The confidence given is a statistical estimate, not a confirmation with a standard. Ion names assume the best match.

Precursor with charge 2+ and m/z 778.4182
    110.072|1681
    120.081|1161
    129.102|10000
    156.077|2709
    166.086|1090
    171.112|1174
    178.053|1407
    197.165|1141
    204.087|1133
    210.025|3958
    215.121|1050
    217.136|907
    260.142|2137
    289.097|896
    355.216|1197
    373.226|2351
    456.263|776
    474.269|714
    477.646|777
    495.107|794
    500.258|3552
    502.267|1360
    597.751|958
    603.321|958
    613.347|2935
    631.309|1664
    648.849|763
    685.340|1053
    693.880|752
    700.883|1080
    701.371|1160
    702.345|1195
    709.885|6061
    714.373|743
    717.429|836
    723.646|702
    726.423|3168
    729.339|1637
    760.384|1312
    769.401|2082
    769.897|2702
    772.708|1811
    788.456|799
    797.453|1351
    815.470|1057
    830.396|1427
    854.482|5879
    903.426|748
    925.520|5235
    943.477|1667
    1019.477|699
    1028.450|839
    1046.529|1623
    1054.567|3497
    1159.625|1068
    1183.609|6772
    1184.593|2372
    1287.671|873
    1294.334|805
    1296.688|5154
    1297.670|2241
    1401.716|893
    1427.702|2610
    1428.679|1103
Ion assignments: y_1+ +H 156.077, y_4+ +STR 500.258, y_5+ +I 613.347, y_6+ +I 726.423, y_7+ +A 797.453, y_8+ +G 854.482, y_9+ +A 925.520, y_10+ +E 1054.567, y_11+ +E 1183.609, y_12+ +I 1296.688, y_12++ 648.849, y_13++ +M 714.373, b_2+ +KM 260.142, b_3+ +I 373.226, b_4+ +E 502.267, b_5+ +E 631.309, b_6+ +A 702.345, b_8+ +GA 830.396, b_9+ +I 943.477, b_13++ 700.883, b_3-H2O+ 355.216, precursor-H2O++ 769.401, precursor-NH3++ 769.897, immonium H 110.072
Possible peptides:
1) KMIEEAGAIISTRH (prob. 99%)
PTMs: none | Formula: C66H114N20O21S | Monoisotopic mass: 1554.8188 Da | Precursor error: +1.9 ppm | Share of listed intensity explained: 50% | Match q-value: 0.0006 | Protein match: Cytosolic acyl coenzyme A thioester hydrolase (ACOT7, O00154) | Location: 78-91 | Organism: Homo sapiens | Order not fixed by the main ion series: S11-R13

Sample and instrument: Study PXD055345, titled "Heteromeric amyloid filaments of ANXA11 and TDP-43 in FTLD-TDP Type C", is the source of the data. Derived from Homo sapiens. Sample conditions: material: prefrontal cortex, sarkosyl-insoluble filament extract; clinical group: FTLD-TDP type C; extract: sarkosyl-insoluble, chymotrypsin digest; fraction: 4. Digest: chymotrypsin. Instrument: Q Exactive Plus, HCD.